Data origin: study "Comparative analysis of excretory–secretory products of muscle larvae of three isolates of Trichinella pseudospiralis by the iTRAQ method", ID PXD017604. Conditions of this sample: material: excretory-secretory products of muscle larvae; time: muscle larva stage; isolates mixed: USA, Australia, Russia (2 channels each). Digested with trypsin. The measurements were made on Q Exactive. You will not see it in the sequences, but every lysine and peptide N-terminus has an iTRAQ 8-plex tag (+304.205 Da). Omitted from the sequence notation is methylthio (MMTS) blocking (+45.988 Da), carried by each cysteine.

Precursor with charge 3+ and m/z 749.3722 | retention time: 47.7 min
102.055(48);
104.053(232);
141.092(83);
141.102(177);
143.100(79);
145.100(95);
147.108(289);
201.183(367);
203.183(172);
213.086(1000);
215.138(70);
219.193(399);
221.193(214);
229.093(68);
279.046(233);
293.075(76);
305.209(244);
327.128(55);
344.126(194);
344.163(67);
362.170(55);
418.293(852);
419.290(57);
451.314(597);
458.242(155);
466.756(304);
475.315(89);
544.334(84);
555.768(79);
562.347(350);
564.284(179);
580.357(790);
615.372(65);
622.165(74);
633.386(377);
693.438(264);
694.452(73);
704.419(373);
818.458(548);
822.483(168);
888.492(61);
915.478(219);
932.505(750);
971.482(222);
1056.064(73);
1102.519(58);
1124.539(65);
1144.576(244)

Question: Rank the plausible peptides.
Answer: IGSAANNPDMCEIEK [very high, 99%]

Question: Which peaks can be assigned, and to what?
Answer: [(102.06, "imm. E"), (104.05, "imm. M"), (213.09, "internal-PD"), (229.09, "internal-NN"), (279.05, "internal-CE"), (305.21, "whole tag"), (327.13, "internal-NPD"), (344.13, "internal-PDM"), (418.29, "b1"), (451.31, "y1"), (475.32, "b2"), (544.33, "b3-H2O"), (562.35, "b3"), (580.36, "y2"), (615.37, "b4-H2O"), (622.17, "internal-PDMCE"), (633.39, "b4"), (693.44, "y3"), (704.42, "b5"), (818.46, "b6"), (822.48, "y4"), (915.48, "b7-NH3"), (932.51, "b7"), (971.48, "y5"), (1102.52, "y6"), (1144.58, "b9")]

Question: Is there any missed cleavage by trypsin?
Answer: Zero missed sites.